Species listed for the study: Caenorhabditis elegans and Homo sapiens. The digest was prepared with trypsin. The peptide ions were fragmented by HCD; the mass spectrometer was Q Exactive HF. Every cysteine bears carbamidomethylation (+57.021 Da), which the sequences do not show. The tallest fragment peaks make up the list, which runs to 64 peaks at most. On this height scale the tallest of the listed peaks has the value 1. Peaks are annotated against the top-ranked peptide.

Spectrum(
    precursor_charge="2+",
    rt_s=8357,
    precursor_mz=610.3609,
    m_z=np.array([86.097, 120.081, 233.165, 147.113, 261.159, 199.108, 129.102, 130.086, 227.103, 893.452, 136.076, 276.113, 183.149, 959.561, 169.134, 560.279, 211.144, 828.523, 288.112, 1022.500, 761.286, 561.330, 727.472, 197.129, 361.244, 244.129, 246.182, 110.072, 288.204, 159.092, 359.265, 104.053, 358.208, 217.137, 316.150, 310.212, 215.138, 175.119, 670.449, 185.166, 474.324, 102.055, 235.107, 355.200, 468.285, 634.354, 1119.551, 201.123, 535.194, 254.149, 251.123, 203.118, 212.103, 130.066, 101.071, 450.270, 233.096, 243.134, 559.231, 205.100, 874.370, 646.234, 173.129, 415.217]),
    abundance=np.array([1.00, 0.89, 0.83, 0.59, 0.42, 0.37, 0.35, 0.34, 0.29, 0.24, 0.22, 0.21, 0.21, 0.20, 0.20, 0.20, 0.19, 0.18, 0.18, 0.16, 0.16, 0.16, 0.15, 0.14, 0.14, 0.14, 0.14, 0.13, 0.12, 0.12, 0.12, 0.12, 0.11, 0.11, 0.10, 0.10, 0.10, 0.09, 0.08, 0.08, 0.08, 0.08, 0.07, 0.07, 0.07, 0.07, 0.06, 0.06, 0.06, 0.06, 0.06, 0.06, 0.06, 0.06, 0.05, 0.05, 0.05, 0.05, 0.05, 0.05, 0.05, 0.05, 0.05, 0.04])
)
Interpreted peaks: 86.097 is imm L/I, 104.053 is imm M, 120.081 is imm F, 129.102 is y1-H2O, 130.086 is y1-NH3, 147.113 is y1, 169.134 is int(PV-CO), 197.129 is int(PV), 205.100 is int(MT-CO), 215.138 is int(IT), 233.096 is int(MT), 233.165 is a2, 254.149 is int(GPV), 261.159 is b2, 310.212 is int(PVI), 355.200 is int(TGPV), 361.244 is y3, 474.324 is y4, 670.449 is y6, 727.472 is y7, 828.523 is y8, 959.561 is y9
Rank 1: LFMTGPVITIK
Conf.: 99%
Close rivals: none
Mods: none | Chemical formula: C58H98N12O14S | Calculated monoisotopic mass: 1218.7046 Da | Precursor mass error: +2.2 ppm | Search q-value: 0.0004 | From protein: RNA helicase (C24H12.4, O17157) | Species: Caenorhabditis elegans | Order taken from the database: L1-F2, P6-V7, T9-I10